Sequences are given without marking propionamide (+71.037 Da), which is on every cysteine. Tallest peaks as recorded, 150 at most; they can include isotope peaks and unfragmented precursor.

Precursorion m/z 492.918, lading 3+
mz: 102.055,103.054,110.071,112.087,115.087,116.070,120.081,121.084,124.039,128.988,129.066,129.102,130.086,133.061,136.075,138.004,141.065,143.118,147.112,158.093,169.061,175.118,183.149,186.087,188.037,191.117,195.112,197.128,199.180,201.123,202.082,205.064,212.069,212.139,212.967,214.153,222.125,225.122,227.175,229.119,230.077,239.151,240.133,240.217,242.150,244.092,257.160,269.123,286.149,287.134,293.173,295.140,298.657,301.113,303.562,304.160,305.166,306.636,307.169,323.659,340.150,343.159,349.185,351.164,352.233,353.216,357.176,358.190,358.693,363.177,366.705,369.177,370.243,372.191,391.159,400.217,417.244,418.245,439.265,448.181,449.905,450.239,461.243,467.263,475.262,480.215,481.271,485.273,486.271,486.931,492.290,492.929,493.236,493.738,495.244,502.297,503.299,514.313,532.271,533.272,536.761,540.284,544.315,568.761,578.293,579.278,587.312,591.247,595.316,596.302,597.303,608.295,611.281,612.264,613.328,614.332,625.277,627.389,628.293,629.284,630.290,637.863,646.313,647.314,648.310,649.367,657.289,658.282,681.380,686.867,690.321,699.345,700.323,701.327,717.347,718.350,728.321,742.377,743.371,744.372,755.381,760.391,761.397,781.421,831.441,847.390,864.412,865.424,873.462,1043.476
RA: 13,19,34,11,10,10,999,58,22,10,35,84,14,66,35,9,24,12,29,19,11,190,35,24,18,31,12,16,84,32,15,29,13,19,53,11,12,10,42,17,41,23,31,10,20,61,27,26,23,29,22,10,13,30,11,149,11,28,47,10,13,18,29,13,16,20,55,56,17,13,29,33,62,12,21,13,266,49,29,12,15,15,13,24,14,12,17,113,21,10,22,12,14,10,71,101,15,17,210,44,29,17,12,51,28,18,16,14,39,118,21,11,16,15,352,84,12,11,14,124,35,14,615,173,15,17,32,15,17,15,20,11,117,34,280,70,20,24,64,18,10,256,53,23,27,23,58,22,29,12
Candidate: KQIDQFANDIER (prob. 99%)
Modified residues: none
Molecular formula: C63H101N19O22
Calculated monoisotopic mass: 1475.7369 Da
Bonds covered: 10 of 11
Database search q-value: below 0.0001
Source protein: Dehydrogenase/reductase SDR family member 6 (BDH2, Q3T046)
Residues whose order the peaks leave open: K1-Q2
Marked peaks:
  102.055 E immonium
  112.087 R-17 immonium
  120.081 b2-18^2+
  158.093 y1-17
  175.118 y1
  186.087 internal-AN
  201.123 internal-ID-28
  202.082 internal-ND-28
  214.153 internal-QI-28
  229.119 internal-ID
  230.077 internal-ND
  239.151 b2-18
  240.133 b2-17
  242.150 internal-QI
  244.092 internal-DQ
  257.160 b2
  286.149 y2-18
  287.134 y2-17
  298.657 b5-17^2+
  301.113 internal-AND
  304.160 y2
  305.166 y2 isotope
  307.169 b5^2+
  323.659 y5^2+
  343.159 internal-NDI
  352.233 b3-18
  353.216 b3-17
  357.176 internal-QID
  370.243 b3
  372.191 b6-17^2+
  391.159 internal-DQF
  400.217 y3-17
  417.244 y3
  418.245 y3 isotope
  448.181 internal-FAND
  467.263 b4-18
  485.273 b4
  532.271 y4
  533.272 y4 isotope
  578.293 b10-18^2+
  595.316 b5-18
  596.302 b5-17
  597.303 b5-17 isotope
  613.328 b5
  614.332 b5 isotope
  629.284 y5-17
  630.290 y5-17 isotope
  646.313 y5
  647.314 y5 isotope
  699.345 y6-18
  700.323 y6-17
  701.327 y6-17 isotope
  717.347 y6
  718.350 y6 isotope
  742.377 b6-18
  743.371 b6-17
  744.372 b6-17 isotope
  760.391 b6
  761.397 b6 isotope
  831.441 b7
  847.390 y7-17
  864.412 y7
  1043.476 b9-17

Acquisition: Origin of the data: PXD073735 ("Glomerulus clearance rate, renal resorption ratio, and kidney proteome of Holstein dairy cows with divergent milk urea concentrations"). The material is from Bos taurus. Sample conditions: strain: German Holstein; material: kidney cortex and medulla; medium: total mixed ration, 15% crude protein. Digestion enzyme: trypsin. These spectra were measured on Q Exactive HF.